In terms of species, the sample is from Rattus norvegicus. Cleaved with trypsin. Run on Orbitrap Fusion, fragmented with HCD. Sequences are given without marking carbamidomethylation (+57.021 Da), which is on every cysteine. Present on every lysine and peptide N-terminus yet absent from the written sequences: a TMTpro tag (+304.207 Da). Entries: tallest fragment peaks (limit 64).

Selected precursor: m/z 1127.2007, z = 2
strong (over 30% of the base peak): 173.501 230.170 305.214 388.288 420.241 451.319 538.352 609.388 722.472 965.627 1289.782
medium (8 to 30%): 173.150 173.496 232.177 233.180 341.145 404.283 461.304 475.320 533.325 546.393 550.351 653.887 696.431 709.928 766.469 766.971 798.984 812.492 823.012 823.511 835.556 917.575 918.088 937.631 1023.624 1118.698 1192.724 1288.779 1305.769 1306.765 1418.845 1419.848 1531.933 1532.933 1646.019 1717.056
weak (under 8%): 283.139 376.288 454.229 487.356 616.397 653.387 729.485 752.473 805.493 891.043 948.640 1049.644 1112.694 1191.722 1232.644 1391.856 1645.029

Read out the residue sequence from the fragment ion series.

Precursor at m/z 1127.2007 and 2+, hence neutral mass 2252.387 Da.

For the y series, read from the C-terminus and start from water plus a proton (19.018):
y1 451.319: +432.301 = K(+304.21)
y2 538.352: +87.033 = S
y3 609.388: +71.036 = A
y4 722.472: +113.084 = L/I
y5 835.556: +113.084 = L/I
y6 948.640: +113.084 = L/I
y(n) 1288.779: +340.139 = a gap that this step does not resolve
Remainder from the last y ion to MH+: 964.62 = a gap that this step does not resolve

Series: b; read from: N-terminus; start: a proton (1.007):
b1 420.241: +419.234 = D with the terminal +304.21
b2 533.325: +113.084 = L/I
b3 965.627: +432.302 = K(+304.21)
b5 1191.722: +226.095 = possibly E + P
b6 1305.769: +114.047 = N
b7 1418.845: +113.076 = L/I
b8 1531.933: +113.088 = L/I
b9 1645.029: +113.096 = L/I
MH+ - H2O - last b ion: 590.35 = a gap that this step does not resolve

Result: DLK[gap 226.095]NLLLASK, incomplete where a mass is shown. Any L could be I.

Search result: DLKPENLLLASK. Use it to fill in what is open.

PE accounts for the 226.095 gap (calc. 226.095).
Peptide mass: 2252.393 Da (calculated).

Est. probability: 0.99
Fragment annotation:
m/z 965.627: b3
m/z 538.352: y2
m/z 451.319: y1
m/z 609.388: y3
m/z 305.214: cleaved tag
m/z 420.241: b1
m/z 1289.782: y9 M+1
m/z 722.472: y4
m/z 937.631: a3
m/z 1288.779: y9
m/z 835.556: y5
m/z 533.325: b2
m/z 709.928: b7^2
m/z 766.971: b8^2 M+1
m/z 546.393: internal-LK
m/z 823.511: b9^2 M+1
m/z 1532.933: b8 M+1
m/z 1419.848: b7 M+1
m/z 1118.698: precursor-NH3^2
m/z 1646.019: b9 M+1
m/z 653.887: b6^2 M+1
m/z 1531.933: b8
m/z 766.469: b8^2
m/z 1418.845: b7
m/z 341.145: internal-PEN
m/z 1305.769: b6
m/z 823.012: b9^2
m/z 653.387: b6^2
m/z 454.229: internal-PENL
m/z 1645.029: b9
m/z 948.640: y6
m/z 1191.722: b5